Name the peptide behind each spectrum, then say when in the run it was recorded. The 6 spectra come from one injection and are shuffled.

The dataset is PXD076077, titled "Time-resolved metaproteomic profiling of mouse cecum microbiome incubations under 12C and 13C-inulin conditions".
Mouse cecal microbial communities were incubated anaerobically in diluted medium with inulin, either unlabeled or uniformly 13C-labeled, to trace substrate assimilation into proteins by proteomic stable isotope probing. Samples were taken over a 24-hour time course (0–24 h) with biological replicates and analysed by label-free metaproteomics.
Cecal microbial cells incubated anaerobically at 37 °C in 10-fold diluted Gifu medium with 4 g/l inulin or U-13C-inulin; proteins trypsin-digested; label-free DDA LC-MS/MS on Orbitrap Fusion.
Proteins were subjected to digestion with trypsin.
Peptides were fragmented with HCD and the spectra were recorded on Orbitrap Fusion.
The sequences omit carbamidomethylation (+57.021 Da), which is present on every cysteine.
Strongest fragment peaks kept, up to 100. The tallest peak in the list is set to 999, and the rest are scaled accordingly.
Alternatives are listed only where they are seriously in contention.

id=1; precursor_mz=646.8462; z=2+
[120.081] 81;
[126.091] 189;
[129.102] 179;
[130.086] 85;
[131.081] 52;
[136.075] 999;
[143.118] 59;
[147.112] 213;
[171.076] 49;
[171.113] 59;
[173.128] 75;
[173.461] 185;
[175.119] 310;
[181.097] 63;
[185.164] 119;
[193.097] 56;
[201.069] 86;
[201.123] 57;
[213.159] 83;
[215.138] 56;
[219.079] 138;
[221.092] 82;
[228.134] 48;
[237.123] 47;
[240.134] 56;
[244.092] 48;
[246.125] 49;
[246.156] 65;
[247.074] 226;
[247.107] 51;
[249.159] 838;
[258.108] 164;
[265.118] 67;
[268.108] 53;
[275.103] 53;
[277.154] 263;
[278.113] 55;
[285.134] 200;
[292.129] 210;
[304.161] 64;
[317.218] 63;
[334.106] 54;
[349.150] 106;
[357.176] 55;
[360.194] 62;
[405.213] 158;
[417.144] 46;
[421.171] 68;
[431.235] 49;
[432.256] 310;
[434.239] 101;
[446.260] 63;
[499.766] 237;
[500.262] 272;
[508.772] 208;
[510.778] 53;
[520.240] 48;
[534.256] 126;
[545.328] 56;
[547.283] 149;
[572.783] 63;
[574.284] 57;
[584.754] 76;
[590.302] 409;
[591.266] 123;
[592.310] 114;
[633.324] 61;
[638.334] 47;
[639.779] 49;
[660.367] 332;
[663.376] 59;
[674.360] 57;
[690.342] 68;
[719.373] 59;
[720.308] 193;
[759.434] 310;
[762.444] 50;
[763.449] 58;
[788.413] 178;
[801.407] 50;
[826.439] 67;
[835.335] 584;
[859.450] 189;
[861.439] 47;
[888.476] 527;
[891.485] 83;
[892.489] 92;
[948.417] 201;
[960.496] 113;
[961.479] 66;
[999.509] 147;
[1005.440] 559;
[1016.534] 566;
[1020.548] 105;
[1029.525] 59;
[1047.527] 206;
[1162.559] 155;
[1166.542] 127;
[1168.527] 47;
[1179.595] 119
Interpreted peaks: {"imm. Y": 136.075, "a2": 249.159, "y8": 1016.534, "y7": 888.476, "y9 2+": 590.302, "y5": 660.367, "y3": 432.256, "y6": 759.434, "y1": 175.119, "y8-NH3 2+": 500.262, "b2": 277.154, "y8-H2O 2+": 499.766, "int(YQ)": 292.129, "y8 2+": 508.772, "int(QE)": 258.108, "b3": 405.213, "y4": 547.283, "y8-NH3": 999.509, "b4": 534.256, "int(VL-CO)": 185.164, "y9": 1179.595, "int(VL)": 213.159, "int(YQE)": 421.171, "y2": 304.161, "b5": 633.324, "int(QEV)": 357.176, "int(YQEV)": 520.240, "precursor-NH3 2+": 638.334, "b7": 861.439}
Plausible peptides:
#1 IYQEVLDKER (confident, 99%)
Recorded at 18.0 min

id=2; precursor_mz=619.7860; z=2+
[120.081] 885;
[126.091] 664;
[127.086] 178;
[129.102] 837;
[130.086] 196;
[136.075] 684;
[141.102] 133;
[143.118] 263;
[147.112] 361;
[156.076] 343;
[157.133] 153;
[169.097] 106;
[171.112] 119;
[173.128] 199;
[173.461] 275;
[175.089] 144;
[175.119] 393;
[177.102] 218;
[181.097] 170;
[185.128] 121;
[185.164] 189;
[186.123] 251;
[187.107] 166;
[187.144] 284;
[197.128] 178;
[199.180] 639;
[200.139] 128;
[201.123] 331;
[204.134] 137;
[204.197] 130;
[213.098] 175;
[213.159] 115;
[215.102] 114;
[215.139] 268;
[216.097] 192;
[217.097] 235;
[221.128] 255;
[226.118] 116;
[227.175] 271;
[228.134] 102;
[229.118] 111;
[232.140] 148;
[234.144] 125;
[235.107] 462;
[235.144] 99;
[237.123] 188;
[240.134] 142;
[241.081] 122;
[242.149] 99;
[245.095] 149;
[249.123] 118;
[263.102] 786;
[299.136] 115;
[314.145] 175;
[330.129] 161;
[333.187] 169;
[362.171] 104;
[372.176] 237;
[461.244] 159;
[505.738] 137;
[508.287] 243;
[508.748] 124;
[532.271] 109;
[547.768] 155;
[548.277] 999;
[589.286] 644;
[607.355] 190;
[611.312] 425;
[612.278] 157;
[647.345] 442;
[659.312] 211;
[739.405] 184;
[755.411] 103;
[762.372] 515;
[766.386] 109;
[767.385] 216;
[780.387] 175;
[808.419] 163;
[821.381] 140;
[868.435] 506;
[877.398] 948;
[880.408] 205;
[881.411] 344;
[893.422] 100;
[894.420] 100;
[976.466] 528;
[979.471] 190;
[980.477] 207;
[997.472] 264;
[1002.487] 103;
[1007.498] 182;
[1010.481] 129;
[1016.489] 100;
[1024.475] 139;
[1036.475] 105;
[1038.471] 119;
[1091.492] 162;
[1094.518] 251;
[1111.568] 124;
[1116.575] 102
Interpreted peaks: {"y5": 548.277, "y8": 877.398, "imm. F": 120.081, "b2": 263.102, "y9": 976.466, "y7": 762.372, "a2": 235.107, "y6": 647.345, "y1": 175.119, "y3": 333.187, "y10": 1091.492, "int(DVD)": 330.129, "y4": 461.244, "b2-H2O": 245.095, "y2": 232.140, "b3": 362.171}
Plausible peptides:
#1 FDVDDVSQTGR (confident, 99%)
Recorded at 28.4 min

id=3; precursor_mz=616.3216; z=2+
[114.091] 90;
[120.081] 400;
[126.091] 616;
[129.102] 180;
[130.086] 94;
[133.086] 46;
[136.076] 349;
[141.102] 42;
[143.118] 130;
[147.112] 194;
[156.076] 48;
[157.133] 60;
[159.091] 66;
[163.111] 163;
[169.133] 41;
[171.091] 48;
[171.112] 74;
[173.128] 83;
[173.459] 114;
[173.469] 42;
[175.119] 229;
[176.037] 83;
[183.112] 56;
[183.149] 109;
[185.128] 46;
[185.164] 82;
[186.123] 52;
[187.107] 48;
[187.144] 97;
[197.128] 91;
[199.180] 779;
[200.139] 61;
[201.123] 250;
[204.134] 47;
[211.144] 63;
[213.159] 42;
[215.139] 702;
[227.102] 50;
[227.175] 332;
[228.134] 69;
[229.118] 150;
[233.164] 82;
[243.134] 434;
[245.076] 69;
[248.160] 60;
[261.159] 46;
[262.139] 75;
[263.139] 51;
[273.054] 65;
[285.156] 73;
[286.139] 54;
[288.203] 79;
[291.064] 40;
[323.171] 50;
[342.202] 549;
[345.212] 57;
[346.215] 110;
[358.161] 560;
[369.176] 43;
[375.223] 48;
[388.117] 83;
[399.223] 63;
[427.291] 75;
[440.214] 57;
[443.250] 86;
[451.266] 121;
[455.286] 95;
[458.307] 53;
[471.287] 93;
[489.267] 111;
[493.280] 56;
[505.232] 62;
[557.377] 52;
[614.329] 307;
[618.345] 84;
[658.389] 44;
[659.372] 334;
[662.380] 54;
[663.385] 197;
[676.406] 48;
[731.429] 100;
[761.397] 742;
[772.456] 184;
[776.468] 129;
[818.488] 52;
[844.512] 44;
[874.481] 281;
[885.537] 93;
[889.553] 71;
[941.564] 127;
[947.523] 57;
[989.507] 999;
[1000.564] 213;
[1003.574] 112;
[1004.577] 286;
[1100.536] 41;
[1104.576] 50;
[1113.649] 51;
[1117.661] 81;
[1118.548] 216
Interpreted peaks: {"y7": 989.507, "y5": 761.397, "a2": 215.139, "b3": 358.161, "b2": 243.134, "imm. F": 120.081, "imm. Y": 136.076, "y4": 614.329, "y6": 874.481, "y1": 175.119, "y8": 1118.548, "y3": 451.266, "y2": 288.203, "int(EDIF)": 505.232, "y8-H2O": 1100.536}
Plausible peptides:
#1 LEDIFYYLR (confident, 99%)
Recorded at 73.7 min

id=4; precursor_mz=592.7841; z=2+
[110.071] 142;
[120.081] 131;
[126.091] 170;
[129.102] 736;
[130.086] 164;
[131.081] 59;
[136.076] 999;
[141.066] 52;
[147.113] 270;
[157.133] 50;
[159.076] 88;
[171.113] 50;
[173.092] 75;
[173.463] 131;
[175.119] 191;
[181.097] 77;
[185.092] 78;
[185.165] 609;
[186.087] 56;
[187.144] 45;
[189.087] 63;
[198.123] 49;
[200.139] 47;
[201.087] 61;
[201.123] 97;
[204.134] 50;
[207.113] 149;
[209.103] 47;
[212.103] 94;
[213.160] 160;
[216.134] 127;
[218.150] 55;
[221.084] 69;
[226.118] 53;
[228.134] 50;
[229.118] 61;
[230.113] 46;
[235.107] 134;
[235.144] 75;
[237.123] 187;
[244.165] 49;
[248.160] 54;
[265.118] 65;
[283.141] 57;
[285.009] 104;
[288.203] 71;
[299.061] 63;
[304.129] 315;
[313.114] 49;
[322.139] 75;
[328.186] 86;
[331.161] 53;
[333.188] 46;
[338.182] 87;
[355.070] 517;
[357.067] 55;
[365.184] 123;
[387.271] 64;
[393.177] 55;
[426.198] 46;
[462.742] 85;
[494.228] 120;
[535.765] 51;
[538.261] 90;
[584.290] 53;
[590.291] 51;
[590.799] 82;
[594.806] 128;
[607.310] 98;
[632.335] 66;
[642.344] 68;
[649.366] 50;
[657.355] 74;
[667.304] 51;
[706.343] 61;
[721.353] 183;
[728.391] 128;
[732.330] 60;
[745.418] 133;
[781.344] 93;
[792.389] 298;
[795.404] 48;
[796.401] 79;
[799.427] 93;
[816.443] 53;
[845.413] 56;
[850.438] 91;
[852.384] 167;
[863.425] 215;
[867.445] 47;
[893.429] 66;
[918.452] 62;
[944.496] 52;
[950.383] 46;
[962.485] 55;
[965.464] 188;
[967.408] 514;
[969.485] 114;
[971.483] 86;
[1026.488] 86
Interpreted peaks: {"imm. Y": 136.076, "y1-H2O": 129.102, "b9": 967.408, "b3-H2O": 304.129, "y7": 792.389, "y1": 147.113, "y8": 863.425, "y6": 721.353, "y1-NH3": 130.086, "y7-CH4SO": 728.391, "y3": 365.184, "y4": 494.228, "y5": 607.310, "y2-NH3": 201.123, "y8-CH4SO": 799.427, "b2": 159.076, "y9": 1026.488, "b3": 322.139, "y6-CH4SO": 657.355, "a2": 131.081, "y8-H2O": 845.413, "y9-CH4SO": 962.485, "y2": 218.150, "b4": 393.177, "b2-H2O": 141.066, "y5-NH3": 590.291, "y2-H2O": 200.139, "b9-NH3": 950.383}
Plausible peptides:
#1 GTYAANLEM(+15.99)AK (confident, 99%)
Recorded at 17.0 min

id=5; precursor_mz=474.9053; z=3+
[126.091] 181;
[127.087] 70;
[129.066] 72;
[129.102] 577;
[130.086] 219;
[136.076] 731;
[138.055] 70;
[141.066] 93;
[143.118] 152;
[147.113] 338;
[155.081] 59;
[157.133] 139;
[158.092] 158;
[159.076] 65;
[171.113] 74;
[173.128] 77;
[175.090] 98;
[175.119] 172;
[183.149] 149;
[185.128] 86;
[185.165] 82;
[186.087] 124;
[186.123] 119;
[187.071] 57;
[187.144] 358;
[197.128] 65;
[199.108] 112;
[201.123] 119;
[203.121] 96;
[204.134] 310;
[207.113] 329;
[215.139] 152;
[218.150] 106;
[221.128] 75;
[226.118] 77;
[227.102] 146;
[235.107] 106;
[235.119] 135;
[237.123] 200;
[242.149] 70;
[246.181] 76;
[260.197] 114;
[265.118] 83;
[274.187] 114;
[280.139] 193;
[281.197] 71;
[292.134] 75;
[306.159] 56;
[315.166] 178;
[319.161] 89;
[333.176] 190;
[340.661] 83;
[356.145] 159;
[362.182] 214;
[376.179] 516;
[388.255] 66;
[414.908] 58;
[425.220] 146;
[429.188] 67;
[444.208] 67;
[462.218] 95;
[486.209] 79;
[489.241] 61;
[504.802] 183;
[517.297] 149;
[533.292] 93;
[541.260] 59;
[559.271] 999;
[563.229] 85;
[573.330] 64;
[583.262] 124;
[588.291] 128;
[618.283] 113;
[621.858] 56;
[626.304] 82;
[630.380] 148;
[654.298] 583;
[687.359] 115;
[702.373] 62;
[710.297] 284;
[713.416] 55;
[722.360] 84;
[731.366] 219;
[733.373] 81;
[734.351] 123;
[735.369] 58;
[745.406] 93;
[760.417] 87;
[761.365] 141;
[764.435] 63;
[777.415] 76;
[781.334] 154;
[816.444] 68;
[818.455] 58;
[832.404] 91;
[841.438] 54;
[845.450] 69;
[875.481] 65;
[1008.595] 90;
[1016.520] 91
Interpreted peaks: {"y5": 559.271, "imm. Y": 136.076, "b7": 654.298, "y1-H2O": 129.102, "b8 2+": 376.179, "y1": 147.113, "y2": 204.134, "y1-NH3": 130.086, "y5 2+": 280.139, "y3": 333.176, "y3-H2O": 315.166, "int(PEE)": 356.145, "b6": 583.262, "y2-H2O": 186.123, "y4": 462.218, "a7": 626.304, "b5": 486.209, "int(GPA)": 226.118, "b2": 129.066, "y4-H2O": 444.208, "b4": 429.188, "y5-H2O": 541.260}
Plausible peptides:
#1 GAYHGPAPIPEEGK (confident, 99%)
Recorded at 16.4 min

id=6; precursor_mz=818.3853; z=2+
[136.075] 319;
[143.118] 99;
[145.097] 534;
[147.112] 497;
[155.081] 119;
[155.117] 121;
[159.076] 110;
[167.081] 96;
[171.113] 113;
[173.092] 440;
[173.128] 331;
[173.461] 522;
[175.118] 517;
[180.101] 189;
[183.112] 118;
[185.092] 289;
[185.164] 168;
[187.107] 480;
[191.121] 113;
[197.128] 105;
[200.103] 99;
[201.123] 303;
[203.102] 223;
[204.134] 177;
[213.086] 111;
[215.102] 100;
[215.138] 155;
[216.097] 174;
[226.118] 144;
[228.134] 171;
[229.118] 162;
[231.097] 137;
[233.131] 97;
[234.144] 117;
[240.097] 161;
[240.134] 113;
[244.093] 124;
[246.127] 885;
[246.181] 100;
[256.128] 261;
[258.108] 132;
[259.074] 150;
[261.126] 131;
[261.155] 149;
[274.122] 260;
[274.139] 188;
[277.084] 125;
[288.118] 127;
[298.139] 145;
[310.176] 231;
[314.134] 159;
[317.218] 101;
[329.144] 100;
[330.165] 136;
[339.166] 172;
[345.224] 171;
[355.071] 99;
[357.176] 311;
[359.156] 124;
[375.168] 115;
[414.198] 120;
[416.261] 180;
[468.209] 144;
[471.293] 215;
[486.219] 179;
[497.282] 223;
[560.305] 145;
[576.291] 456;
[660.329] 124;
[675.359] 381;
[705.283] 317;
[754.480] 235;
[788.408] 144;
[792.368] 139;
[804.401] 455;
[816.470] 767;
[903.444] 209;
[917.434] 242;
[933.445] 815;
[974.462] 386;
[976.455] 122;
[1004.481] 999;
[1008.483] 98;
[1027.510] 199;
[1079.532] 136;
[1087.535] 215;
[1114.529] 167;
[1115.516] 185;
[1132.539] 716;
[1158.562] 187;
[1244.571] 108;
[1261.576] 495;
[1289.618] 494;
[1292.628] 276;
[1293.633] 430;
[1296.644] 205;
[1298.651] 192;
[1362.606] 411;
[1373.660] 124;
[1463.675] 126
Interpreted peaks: {"y9": 1004.481, "y8": 933.445, "y10": 1132.539, "a2": 145.097, "y1": 175.118, "y11": 1261.576, "y5": 576.291, "y7": 804.401, "b2": 173.092, "y6": 675.359, "b4-H2O": 357.176, "b3-H2O": 256.128, "b3": 274.139, "y10-NH3": 1115.516, "y4": 416.261, "b5-H2O": 486.219, "y3": 345.224, "y10-H2O": 1114.529, "y13": 1463.675, "int(TEQ)": 359.156, "b2-H2O": 155.081, "int(EQA)": 329.144}
Plausible peptides:
#1 TATTEQAEEVCAGIR (confident, 99%)
Recorded at 26.4 min